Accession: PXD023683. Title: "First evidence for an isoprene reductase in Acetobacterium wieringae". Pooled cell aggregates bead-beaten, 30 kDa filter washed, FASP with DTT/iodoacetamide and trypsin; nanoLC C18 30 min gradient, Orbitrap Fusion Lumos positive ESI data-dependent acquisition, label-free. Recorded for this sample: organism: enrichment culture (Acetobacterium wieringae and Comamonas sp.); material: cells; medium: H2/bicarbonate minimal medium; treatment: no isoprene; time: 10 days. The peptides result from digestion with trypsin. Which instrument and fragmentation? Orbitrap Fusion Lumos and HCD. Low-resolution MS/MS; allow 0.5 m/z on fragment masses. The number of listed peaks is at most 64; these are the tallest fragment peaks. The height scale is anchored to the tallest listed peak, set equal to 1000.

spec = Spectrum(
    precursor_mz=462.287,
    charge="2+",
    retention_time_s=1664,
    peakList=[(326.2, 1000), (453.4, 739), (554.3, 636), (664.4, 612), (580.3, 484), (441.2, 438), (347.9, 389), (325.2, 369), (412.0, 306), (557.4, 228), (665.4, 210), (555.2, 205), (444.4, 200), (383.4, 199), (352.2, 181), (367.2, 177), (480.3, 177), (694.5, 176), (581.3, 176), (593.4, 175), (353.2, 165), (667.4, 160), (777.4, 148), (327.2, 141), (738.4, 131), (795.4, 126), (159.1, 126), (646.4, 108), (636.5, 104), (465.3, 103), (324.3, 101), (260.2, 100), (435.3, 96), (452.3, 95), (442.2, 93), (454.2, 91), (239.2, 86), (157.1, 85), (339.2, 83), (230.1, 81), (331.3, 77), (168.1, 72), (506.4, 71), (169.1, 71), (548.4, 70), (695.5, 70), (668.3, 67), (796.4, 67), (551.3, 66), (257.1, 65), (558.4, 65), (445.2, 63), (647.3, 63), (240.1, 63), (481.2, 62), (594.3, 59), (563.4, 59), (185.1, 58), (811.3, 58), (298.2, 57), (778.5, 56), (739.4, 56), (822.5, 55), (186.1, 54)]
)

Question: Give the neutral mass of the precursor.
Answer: 922.559 Da, the result of (m/z minus 1.00728) times 2.

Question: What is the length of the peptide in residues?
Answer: Residue count: 9.

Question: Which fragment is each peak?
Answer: 260.2 = y_2; 331.3 = y_3; 444.4 = y_4; 557.4 = y_5; 694.5 = y_6; 347.9 = y_6++; 383.4 = y_7++; 822.5 = y_8; 412.0 = y_8++; 159.1 = b_2; 230.1 = b_3; 367.2 = b_4; 480.3 = b_5; 593.4 = b_6; 664.4 = b_7; 777.4 = b_8; 646.4 = b_7-H2O; 452.3 = a_5; 636.5 = a_7; 453.4 = parent-H2O++; 445.2 = y_4 isotope; 481.2 = b_5 isotope; 558.4 = y_5 isotope; 594.3 = b_6 isotope; 665.4 = b_7 isotope; 695.5 = y_6 isotope; 778.5 = b_8 isotope

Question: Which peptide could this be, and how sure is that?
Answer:
1. TGAHILAIK, secure